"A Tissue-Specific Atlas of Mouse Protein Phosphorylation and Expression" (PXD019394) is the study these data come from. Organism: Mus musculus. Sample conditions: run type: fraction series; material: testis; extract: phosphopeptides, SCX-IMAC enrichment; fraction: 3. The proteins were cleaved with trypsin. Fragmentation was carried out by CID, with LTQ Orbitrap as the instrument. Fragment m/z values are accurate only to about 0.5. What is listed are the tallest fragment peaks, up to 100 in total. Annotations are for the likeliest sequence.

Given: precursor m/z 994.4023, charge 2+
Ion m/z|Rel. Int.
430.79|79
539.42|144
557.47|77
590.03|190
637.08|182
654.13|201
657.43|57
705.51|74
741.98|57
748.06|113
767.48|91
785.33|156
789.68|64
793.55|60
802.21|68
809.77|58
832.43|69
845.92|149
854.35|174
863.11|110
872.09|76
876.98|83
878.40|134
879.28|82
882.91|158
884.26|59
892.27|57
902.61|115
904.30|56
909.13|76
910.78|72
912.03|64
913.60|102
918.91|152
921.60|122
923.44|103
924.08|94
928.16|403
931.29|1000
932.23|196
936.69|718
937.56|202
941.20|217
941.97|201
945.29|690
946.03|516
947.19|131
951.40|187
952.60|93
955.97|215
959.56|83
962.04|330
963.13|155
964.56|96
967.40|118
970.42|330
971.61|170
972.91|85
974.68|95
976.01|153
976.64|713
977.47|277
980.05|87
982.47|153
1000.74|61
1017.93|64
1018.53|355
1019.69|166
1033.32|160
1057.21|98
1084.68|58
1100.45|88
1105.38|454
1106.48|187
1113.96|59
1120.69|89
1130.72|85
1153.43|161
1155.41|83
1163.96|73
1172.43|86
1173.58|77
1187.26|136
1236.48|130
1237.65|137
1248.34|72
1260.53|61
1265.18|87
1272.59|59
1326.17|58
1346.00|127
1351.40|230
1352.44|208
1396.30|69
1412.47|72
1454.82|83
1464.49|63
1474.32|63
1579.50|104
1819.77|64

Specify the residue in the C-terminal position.
Residue: arginine (R).

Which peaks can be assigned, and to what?
y5 (590.03), y8 (931.29), y9 (1018.53), y10 (1105.38), y11 (1236.48), y12 (1351.40), y13 (1464.49), y14 (1579.50), y15²⁺ (854.35), y16²⁺ (910.78), b5 (637.08), b8 (970.42), b9 (1057.21), b6-H3PO4 (654.13), b7-H3PO4 (785.33), b8-H3PO4 (872.09), p-H3PO4²⁺ (945.29), y8 isotope (932.23), b8 isotope (971.61), y9 isotope (1019.69), y10 isotope (1106.48), y12 isotope (1352.44)

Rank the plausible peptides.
{"S[Phospho]LQDLDMSSPEDEGQTR": "99%"}

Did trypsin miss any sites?
No missed cleavages.

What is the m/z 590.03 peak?
That's y5 at m/z 590.03, in other words the last 5 residues (EGQTR), charge 1+.